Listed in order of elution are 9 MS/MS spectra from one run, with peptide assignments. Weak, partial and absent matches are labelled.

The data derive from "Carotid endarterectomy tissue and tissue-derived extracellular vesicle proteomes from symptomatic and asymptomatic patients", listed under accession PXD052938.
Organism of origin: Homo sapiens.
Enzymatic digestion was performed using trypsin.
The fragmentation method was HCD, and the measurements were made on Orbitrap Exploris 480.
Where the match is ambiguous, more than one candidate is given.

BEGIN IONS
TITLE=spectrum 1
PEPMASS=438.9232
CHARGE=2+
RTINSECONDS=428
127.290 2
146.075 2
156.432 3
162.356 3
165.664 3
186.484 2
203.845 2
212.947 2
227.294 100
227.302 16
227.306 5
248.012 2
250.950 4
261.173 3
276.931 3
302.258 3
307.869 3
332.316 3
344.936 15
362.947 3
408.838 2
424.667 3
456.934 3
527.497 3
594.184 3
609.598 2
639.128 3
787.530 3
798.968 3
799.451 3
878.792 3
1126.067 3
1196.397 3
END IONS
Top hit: not identified

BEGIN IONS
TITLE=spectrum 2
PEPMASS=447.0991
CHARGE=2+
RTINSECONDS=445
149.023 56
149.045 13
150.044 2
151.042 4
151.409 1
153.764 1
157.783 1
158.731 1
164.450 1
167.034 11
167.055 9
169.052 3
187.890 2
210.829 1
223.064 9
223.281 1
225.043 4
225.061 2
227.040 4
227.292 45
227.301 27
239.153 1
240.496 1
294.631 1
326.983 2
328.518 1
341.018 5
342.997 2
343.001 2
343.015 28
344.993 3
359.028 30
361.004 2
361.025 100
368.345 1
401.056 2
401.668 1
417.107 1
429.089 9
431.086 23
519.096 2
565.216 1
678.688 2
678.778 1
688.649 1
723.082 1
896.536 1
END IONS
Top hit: none found

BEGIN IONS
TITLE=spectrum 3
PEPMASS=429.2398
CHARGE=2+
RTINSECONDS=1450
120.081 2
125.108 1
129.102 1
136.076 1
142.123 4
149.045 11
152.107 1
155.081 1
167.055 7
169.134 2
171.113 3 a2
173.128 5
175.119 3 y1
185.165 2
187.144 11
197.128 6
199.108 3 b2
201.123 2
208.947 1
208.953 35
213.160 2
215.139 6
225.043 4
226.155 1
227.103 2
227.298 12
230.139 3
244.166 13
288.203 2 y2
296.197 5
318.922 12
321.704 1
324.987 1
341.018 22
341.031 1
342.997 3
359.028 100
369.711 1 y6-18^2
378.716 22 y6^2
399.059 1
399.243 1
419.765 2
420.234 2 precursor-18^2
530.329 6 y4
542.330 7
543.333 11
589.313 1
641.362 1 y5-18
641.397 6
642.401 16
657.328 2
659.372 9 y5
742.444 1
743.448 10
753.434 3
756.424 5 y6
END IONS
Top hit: TPEELLR (fairly high, 90%)

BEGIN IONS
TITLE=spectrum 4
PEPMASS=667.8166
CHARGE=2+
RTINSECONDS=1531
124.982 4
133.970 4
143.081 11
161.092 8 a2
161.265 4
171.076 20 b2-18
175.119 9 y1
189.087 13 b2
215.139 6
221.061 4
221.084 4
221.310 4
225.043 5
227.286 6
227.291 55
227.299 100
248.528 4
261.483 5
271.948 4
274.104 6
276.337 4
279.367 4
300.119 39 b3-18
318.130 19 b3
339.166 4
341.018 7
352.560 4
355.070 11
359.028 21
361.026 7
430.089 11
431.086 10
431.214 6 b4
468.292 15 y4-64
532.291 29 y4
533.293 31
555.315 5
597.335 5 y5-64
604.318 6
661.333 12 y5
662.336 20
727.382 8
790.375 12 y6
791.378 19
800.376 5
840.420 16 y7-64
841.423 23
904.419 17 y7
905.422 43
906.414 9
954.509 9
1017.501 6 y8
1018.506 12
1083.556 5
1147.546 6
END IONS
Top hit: STELNEEPLM[+15.9949]R (high, 99%)

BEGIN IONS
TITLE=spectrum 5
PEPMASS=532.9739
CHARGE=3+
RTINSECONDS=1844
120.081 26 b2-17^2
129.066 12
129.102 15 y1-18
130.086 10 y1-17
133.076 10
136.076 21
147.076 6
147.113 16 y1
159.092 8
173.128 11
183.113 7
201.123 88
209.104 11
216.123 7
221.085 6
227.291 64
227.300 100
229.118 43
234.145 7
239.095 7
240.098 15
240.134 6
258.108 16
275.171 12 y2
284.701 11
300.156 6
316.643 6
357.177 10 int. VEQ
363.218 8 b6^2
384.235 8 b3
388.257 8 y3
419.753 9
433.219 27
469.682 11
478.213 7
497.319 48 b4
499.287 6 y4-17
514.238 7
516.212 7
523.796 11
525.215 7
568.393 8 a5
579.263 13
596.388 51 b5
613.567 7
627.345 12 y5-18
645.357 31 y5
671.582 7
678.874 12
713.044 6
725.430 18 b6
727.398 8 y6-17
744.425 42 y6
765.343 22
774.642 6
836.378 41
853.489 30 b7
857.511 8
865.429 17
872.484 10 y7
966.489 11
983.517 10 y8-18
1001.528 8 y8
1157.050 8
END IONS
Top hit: VRQLVEQVEQIQK (high, 99%)

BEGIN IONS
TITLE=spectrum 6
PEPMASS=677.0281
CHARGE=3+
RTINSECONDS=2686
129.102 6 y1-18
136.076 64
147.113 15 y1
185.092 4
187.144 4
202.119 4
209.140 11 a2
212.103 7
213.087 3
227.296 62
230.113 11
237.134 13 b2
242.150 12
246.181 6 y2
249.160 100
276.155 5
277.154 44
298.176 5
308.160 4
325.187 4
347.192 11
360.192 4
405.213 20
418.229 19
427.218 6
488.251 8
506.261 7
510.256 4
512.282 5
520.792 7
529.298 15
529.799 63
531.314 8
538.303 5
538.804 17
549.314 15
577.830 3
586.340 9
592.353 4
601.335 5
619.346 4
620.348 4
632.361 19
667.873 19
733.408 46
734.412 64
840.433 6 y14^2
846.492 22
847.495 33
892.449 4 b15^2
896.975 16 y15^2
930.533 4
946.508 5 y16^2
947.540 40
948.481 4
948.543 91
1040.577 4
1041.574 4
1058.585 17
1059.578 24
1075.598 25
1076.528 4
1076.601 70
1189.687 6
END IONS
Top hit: HVLTLTDQVTRFNEEVK (fairly high, 90%)

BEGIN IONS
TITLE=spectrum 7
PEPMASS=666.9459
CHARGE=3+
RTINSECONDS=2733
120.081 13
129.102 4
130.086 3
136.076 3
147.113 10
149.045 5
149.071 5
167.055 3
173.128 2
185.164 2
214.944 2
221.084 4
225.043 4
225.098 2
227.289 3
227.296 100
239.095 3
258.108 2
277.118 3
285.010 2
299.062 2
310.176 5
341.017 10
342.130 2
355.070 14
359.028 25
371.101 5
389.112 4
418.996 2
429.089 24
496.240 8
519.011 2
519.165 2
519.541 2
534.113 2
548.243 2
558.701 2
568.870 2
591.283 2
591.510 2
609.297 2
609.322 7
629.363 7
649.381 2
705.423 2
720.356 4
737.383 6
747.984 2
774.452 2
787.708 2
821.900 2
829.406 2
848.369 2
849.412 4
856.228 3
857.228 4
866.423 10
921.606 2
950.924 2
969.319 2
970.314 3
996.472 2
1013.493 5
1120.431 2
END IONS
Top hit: no peptide assigned

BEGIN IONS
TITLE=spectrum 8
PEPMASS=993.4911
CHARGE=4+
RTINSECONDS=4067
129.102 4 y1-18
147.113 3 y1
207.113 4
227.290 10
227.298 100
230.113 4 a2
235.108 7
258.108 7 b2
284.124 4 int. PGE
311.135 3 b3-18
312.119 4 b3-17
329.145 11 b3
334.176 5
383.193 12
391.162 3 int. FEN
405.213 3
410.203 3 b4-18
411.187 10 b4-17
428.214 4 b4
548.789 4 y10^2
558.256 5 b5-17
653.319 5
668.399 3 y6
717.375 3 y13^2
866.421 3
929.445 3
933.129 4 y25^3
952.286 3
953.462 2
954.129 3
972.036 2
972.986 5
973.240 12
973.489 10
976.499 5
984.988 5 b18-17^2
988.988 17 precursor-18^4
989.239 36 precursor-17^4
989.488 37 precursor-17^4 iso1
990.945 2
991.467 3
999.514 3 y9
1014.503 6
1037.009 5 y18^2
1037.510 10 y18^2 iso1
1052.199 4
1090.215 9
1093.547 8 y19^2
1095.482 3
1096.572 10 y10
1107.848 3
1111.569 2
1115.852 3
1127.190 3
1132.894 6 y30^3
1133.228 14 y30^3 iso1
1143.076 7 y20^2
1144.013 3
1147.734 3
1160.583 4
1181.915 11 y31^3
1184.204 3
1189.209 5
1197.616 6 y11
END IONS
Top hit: QEAVFENLDKPGETQVISYEM[+15.9949]LHVTPPM[+15.9949]SPPDVLK (fairly high, 90%)

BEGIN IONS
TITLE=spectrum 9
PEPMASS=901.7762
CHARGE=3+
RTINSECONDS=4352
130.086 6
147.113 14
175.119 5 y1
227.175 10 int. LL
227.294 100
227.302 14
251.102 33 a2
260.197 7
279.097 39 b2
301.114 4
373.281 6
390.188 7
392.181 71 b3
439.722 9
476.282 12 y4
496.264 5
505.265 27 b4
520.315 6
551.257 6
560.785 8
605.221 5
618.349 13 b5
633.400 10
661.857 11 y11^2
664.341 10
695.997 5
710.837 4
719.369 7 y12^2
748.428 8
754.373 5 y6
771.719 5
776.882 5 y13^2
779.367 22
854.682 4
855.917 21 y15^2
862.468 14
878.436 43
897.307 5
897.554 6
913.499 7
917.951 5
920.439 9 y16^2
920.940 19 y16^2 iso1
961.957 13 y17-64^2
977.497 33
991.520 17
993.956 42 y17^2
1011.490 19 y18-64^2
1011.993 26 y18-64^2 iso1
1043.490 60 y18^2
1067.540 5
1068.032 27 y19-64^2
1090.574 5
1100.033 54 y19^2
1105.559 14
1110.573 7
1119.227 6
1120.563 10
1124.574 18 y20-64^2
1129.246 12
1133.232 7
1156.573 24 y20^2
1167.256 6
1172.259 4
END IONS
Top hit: DYLLLVM[+15.9949]EGTDDGRLLEYDTVTR (high, 99%)